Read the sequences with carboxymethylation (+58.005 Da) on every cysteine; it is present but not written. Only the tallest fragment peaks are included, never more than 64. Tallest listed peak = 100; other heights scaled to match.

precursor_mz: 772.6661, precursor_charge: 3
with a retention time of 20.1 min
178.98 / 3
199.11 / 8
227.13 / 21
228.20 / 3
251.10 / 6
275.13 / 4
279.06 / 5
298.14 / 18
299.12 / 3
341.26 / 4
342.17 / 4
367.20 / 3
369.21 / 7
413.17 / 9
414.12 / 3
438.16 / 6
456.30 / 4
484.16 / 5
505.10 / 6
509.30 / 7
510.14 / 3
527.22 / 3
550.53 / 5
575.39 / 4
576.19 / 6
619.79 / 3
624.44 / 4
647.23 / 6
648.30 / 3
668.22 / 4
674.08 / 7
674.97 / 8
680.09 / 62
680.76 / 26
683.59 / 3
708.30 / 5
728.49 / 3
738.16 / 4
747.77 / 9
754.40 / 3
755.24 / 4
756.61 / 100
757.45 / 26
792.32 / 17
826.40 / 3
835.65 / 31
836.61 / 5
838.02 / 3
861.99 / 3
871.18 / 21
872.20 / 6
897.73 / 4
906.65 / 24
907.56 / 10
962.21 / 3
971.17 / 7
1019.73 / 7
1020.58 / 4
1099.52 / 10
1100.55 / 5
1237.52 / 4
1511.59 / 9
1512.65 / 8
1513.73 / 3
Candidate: YDPEAASAPGSGNPCHEASAAQK
ID confidence: near certain, 99%
Mods: only the fixed ones
Calculated mass: 2314.9761 Da
Error: +0.2 ppm
Intensity explained: 57%
Bonds covered: 11 of 22
From protein: Dermcidin (DCD, P81605)
Residues: 20-42
Cleavage: one end was not made by the enzyme
Matched peaks: 756.61 is y(15)++ | 680.09 is y(21)+++ | 835.65 is y(17)++ | 906.65 is y(19)++ or b(18)++ | 871.18 is y(18)++ or b(17)++ | 792.32 is y(16)++ | 1099.52 is y(10) | 747.77 is y(15)-NH3++ or y(15)-H2O++ | 1511.59 is y(15) | 1512.65 is y(15) 13C | 971.17 is y(20)++ | 1019.73 is y(21)++ | 647.23 is b(6) | 251.10 is a(2) | 576.19 is b(5) | 505.10 is b(4) | 279.06 is b(2) | 1100.55 is y(10) 13C | 275.13 is y(2) | 575.39 is y(6) | 738.16 is b(15)++ | 648.30 is b(6) 13C

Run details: The digestion used trypsin. The instrument in this experiment was Orbitrap Fusion Lumos; ions were fragmented by HCD. Low-resolution MS/MS; allow 0.5 m/z on fragment masses.